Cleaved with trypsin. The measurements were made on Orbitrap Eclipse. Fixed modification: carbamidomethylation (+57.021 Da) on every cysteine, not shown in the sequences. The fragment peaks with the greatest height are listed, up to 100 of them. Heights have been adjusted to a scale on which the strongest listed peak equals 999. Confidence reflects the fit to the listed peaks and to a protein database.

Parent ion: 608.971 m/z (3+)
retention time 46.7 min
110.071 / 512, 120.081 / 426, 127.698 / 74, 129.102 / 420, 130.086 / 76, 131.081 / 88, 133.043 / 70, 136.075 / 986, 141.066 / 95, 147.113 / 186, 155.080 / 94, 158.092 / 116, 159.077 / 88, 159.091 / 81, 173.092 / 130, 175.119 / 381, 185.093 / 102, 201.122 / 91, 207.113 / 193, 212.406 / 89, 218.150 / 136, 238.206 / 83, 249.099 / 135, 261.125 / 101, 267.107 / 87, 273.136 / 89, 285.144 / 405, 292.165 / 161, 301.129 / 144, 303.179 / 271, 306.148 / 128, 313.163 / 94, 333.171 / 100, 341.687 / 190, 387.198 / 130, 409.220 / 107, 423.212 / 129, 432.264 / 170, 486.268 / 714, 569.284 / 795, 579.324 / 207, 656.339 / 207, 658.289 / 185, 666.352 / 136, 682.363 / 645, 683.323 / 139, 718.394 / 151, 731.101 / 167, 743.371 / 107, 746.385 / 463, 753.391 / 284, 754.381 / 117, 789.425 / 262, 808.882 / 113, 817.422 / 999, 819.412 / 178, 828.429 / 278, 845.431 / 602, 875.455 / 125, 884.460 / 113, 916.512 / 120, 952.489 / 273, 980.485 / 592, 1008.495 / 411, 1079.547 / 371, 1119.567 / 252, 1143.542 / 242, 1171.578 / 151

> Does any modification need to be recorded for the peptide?
No reportable modification.

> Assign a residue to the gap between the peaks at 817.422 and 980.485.
The peaks are 163.063 apart, matching tyrosine (Y) with residue mass 163.063.

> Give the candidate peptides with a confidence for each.
RTEVPYAYYLHEQR
Probability: 99%

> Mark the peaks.
817.422 -> b7; 136.075 -> immonium Y; 569.284 -> y4; 486.268 -> b4; 682.363 -> y5; 845.431 -> y6; 980.485 -> b8; 110.071 -> immonium H; 746.385 -> b6; 1008.495 -> y7; 285.144 -> y4(2+); 175.119 -> y1; 1079.547 -> y8; 952.489 -> a8; 303.179 -> y2; 789.425 -> a7; 1143.542 -> b9; 341.687 -> y5(2+); 658.289 -> int. PYAYY; 292.165 -> b5(2+); 718.394 -> a6; 249.099 -> int. HE-H2O; 387.198 -> b3; 423.212 -> y6(2+); 158.092 -> y1-NH3; 409.220 -> b7(2+); 261.125 -> int. PY; 333.171 -> y5-NH3(2+); 267.107 -> int. HE

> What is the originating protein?
MIF4G domain-containing protein (TGME49_254940, S8GIF7), residues 3402 to 3415.

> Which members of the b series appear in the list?
b3, b4, b5, b6, b7, b8 and b9.

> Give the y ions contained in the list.
y1, y2, y4, y5, y6, y7 and y8.

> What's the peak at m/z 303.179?
That peak, m/z 303.179, is y2: the last 2 residues (QR), charge 1+.